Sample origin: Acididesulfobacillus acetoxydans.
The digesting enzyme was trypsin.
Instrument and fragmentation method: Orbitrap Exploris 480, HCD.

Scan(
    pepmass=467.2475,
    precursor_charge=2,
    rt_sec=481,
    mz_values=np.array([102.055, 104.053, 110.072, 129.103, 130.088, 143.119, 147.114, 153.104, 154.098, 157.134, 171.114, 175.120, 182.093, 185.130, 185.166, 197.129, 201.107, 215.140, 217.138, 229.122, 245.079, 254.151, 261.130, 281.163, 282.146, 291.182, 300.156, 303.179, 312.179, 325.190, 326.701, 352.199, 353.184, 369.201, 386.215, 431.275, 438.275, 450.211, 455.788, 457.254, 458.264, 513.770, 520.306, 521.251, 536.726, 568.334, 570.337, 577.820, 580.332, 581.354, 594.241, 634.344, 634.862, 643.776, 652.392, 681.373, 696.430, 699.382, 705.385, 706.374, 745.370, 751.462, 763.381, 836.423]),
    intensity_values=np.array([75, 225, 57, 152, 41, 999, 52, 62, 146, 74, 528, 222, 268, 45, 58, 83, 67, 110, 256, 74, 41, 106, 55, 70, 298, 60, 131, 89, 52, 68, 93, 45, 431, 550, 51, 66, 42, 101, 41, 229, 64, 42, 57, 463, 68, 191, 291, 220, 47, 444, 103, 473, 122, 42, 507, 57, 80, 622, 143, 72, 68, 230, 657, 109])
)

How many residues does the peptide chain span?
Residue count: 8.

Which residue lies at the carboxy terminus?
Arginine (R).

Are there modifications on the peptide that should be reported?
Yes. The peptide carries the following: oxidation on M6.

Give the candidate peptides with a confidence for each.
* AVEIAM(+15.99)QR | near certain

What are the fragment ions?
  102.06 immonium E
  104.05 immonium M
  143.12 a2
  153.10 b2-H2O
  171.11 b2
  175.12 y1
  261.13 y4 2+
  282.15 b3-H2O
  300.16 b3
  303.18 y2
  386.22 y3-CH4SO
  450.21 y3
  457.25 y4-CH4SO
  521.25 y4
  570.34 y5-CH4SO
  699.38 y6-CH4SO
  745.37 y6-H2O
  763.38 y6

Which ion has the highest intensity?
m/z 143.119 represents a2, namely the first 2 residues (AV), charge 1+, minus CO.

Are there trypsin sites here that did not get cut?
No.

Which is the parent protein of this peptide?
Aspartokinase (DEACI_0976, A0A8S0X0D5), residues 220 to 227.